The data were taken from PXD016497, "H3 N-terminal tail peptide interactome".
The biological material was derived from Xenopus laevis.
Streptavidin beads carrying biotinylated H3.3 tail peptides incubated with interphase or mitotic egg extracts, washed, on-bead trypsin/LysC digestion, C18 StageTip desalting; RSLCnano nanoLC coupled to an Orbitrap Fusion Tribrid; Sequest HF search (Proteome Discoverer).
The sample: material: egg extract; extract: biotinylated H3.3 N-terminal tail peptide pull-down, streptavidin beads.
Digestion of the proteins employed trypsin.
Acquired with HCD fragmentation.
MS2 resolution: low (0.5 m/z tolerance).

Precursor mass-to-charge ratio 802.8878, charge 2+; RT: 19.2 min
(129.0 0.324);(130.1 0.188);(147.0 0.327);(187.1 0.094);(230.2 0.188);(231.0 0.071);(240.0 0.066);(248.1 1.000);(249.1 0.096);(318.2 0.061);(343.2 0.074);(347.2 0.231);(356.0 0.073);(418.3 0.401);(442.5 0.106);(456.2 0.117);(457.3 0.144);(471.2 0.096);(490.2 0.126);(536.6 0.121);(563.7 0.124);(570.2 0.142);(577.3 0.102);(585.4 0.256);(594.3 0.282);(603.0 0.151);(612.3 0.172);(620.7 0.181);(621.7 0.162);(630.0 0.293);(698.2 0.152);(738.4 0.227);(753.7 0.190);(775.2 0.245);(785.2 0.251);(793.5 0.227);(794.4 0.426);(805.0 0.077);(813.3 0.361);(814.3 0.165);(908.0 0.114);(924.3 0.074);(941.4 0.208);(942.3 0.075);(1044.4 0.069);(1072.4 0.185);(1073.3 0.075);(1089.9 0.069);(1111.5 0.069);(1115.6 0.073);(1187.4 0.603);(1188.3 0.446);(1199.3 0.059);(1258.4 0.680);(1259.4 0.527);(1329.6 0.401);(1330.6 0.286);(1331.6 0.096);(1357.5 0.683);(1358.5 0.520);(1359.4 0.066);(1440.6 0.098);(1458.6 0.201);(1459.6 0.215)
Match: GERLNQDQMDAVTK
Match confidence: 99%
Theoretical neutral mass: 1603.7624 Da
Backbone bonds with an ion: 12 of 13
Measured neutral mass: 1603.761 Da
Peak identities: {"129.0": "y1-H2O", "147.0": "y1", "187.1": "b2", "230.2": "y2-H2O", "248.1": "y2", "343.2": "b3", "347.2": "y3", "418.3": "y4", "456.2": "b4", "471.2": "b8++", "570.2": "b5", "594.3": "b10++", "630.0": "b11++", "698.2": "b6", "775.2": "y7-NH3", "813.3": "b7", "814.3": "b7 isotope", "924.3": "b8-NH3", "941.4": "b8", "942.3": "b8 isotope", "1044.4": "a9", "1072.4": "b9", "1073.3": "b9 isotope", "1187.4": "b10", "1188.3": "b10 isotope", "1258.4": "b11", "1259.4": "b11 isotope", "1357.5": "b12", "1358.5": "b12 isotope", "1440.6": "b13-H2O", "1458.6": "b13", "1459.6": "b13 isotope"}